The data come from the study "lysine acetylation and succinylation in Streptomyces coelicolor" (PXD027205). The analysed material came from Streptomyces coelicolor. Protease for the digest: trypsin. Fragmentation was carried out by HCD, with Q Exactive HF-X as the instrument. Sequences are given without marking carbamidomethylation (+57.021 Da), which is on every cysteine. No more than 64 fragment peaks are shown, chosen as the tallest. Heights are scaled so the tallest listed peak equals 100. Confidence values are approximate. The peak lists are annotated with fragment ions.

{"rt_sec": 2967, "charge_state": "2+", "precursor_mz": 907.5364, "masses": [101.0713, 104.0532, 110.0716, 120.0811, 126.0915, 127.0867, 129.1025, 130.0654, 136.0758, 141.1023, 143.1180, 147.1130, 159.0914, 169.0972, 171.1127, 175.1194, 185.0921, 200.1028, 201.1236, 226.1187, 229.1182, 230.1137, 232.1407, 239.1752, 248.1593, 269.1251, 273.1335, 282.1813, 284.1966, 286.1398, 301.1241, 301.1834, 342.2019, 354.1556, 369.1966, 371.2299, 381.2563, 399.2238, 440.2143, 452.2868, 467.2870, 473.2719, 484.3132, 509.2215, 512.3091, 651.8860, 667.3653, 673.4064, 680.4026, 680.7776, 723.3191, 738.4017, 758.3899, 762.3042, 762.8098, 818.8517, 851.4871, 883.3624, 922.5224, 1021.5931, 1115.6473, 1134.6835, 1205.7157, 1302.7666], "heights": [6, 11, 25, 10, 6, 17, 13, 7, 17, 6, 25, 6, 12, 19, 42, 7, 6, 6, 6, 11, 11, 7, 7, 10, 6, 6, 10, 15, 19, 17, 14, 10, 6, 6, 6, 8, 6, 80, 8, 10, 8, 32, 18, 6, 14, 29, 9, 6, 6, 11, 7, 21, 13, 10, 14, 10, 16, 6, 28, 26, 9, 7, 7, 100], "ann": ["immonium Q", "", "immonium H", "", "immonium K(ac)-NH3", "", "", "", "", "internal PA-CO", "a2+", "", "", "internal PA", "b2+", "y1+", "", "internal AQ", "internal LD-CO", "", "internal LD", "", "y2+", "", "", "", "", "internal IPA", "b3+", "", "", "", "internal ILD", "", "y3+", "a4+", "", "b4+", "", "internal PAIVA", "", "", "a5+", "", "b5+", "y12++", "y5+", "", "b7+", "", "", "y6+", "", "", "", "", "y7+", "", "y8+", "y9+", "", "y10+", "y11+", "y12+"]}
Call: GILDIPAIVAIAQK(ac)HGR (confident)
Chemical formula: C82H140N24O22
Calculated mass: 1813.0574 Da
Error: +0.5 ppm
Explained intensity: 63%
Source protein: Oxidoreductase (SCO6551, Q9ZBW7)
Position in protein: 197-213
Precursor neutral mass: 1813.058 Da
Residues the ladder does not order: G1-I2, Q13-K14